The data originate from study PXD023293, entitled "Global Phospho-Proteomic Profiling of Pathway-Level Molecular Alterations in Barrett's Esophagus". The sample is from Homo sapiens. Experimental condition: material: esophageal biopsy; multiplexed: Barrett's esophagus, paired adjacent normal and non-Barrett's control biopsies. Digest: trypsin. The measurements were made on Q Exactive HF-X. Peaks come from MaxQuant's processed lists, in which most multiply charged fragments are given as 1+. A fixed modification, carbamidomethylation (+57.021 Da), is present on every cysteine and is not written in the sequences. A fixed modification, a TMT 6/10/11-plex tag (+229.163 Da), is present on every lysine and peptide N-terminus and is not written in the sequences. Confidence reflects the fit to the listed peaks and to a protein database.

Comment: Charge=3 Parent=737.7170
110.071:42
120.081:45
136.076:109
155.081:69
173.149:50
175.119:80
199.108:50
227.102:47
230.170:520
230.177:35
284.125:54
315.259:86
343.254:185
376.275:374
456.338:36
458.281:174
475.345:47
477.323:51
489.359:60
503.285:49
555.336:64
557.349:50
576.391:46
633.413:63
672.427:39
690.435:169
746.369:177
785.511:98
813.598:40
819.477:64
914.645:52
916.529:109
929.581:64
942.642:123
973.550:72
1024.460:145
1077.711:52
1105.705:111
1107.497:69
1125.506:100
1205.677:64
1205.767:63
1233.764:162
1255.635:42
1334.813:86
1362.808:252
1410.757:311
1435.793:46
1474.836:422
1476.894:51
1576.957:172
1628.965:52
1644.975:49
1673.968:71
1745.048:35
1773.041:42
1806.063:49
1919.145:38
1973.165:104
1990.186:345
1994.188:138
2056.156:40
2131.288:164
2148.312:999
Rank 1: LCQDYDTIGPEGGSLK (prob. 99%)
Mods: only the fixed ones
Molecular formula: C90[13C]8H157N21[15N]2O32S
Theoretical neutral mass: 2210.1295 Da
Precursor mass error: -0.1 ppm
Matched intensity: 32%
Cleavages seen: 13 of 15
Neutral mass: 2210.129 Da
Order taken from the database: Q3-D4, Y5-D6
Annotation:
* 136.076 = Imm-Y
* 230.170 = whole tag
* 284.125 = int GPE
* 315.259 = a1
* 343.254 = b1
* 376.275 = y1
* 489.359 = y2
* 503.285 = b2
* 576.391 = y3
* 633.413 = y4
* 672.427 = y5-H2O
* 690.435 = y5
* 746.369 = b4
* 819.477 = y6
* 916.529 = y7
* 973.550 = y8
* 1024.460 = b6
* 1107.497 = b7-H2O
* 1125.506 = b7